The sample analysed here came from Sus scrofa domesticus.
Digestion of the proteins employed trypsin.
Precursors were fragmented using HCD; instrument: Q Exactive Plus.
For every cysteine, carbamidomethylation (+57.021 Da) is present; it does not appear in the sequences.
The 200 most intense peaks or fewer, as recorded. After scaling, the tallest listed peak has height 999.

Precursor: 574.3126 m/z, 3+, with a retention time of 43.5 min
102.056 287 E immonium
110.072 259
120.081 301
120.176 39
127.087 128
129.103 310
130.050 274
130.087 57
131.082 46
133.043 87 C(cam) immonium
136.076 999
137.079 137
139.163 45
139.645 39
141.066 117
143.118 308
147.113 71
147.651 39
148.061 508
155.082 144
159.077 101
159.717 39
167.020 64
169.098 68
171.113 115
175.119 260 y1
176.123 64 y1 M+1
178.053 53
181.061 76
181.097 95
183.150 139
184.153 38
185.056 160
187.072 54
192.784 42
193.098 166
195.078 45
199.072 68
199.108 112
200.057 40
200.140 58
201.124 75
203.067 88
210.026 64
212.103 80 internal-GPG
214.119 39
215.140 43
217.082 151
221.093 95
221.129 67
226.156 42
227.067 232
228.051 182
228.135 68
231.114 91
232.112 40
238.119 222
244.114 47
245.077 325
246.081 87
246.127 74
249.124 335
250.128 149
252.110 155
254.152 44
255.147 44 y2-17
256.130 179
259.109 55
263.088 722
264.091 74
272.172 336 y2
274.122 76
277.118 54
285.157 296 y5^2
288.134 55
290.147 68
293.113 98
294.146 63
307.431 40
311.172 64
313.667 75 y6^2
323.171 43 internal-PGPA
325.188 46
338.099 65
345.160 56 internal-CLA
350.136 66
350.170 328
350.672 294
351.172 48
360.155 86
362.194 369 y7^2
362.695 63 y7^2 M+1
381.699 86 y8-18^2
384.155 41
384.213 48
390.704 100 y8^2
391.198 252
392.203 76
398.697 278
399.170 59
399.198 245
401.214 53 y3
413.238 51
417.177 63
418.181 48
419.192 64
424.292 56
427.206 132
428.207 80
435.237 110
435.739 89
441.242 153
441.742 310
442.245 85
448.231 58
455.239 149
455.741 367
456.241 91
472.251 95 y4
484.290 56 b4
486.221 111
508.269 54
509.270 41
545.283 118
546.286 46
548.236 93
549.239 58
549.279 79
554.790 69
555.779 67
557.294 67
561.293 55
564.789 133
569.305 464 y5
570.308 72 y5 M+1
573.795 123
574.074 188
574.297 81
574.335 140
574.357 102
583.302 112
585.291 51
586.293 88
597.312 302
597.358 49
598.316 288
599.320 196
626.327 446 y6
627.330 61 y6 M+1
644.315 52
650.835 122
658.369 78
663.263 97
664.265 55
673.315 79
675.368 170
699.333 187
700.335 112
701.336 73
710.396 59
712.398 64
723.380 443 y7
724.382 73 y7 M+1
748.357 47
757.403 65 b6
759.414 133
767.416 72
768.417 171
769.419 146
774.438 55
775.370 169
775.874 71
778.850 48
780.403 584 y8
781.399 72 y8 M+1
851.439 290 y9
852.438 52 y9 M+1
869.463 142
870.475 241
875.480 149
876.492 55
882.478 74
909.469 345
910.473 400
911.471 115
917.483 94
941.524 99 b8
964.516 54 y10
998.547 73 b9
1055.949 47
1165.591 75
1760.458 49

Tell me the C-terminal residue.
Arginine [R].

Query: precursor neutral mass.
1719.916 Da, the result of (m/z minus 1.00728) times 3.

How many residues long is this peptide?
Its length is 16 residues.

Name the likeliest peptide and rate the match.
  LKQNLCLAGPGPAEPR (0.99)

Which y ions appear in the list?
y1, y2, y3, y4, y5, y6, y7, y8, y9 and y10.

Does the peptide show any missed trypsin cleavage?
The chain stayed uncut after K2, which makes 1.

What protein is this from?
Lysophosphatidylserine lipase ABHD12 (ABHD12, A0A4X1V6A1), residues 36 to 51 (shared; other genes: 1).

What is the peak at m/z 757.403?
The annotation at m/z 757.403 is b6, which stands for the first 6 residues (LKQNLC), charge 1+.